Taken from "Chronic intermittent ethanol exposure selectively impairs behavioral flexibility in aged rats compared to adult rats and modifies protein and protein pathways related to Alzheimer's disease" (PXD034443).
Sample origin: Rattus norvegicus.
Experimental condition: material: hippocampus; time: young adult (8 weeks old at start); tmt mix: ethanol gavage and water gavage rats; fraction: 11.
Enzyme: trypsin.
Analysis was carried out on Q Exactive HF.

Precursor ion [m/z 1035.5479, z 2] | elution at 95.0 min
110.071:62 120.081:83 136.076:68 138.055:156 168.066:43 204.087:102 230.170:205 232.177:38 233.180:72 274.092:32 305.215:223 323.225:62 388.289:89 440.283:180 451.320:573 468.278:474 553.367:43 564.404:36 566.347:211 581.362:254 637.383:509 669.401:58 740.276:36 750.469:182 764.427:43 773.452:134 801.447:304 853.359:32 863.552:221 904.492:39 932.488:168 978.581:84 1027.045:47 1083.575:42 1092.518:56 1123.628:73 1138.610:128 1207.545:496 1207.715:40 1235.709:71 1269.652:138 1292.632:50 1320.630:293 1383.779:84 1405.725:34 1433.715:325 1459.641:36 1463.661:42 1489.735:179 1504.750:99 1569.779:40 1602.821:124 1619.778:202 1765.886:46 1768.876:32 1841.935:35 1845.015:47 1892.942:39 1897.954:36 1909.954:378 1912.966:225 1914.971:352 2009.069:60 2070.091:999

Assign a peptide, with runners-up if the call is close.
(+304.21)-YLGYMC(+57.02)DLLADK(+304.21) (99%)

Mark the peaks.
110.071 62 ?
120.081 83 ?
136.076 68 immonium Y
138.055 156 ?
168.066 43 ?
204.087 102 ?
230.170 205 ?
232.177 38 ?
233.180 72 ?
274.092 32 ?
305.215 223 whole tag
323.225 62 ?
388.289 89 ?
440.283 180 a1
451.320 573 y1
468.278 474 b1
553.367 43 a2
564.404 36 ?
566.347 211 y2
581.362 254 b2
637.383 509 y3
669.401 58 ?
740.276 36 ?
750.469 182 y4
764.427 43 ?
773.452 134 a4
801.447 304 b4
853.359 32 ?
863.552 221 y5
904.492 39 a5
932.488 168 b5
978.581 84 y6
1027.045 47 prec-NH3^2
1083.575 42 ?
1092.518 56 b6
1123.628 73 ?
1138.610 128 y7
1207.545 496 b7
1207.715 40 ?
1235.709 71 ?
1269.652 138 y8
1292.632 50 a8
1320.630 293 b8
1383.779 84 ?
1405.725 34 a9
1433.715 325 b9
1459.641 36 ?
1463.661 42 ?
1489.735 179 y10
1504.750 99 b10
1569.779 40 ?
1602.821 124 y11
1619.778 202 b11
1765.886 46 ?
1768.876 32 ?
1841.935 35 ?
1845.015 47 ?
1892.942 39 ?
1897.954 36 ?
1909.954 378 ?
1912.966 225 ?
1914.971 352 ?
2009.069 60 ?
2070.091 999 prec

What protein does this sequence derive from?
Auxilin (Dnajc6, A0A8I6AMT9), residues 266 to 277.

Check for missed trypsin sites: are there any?
Zero missed sites.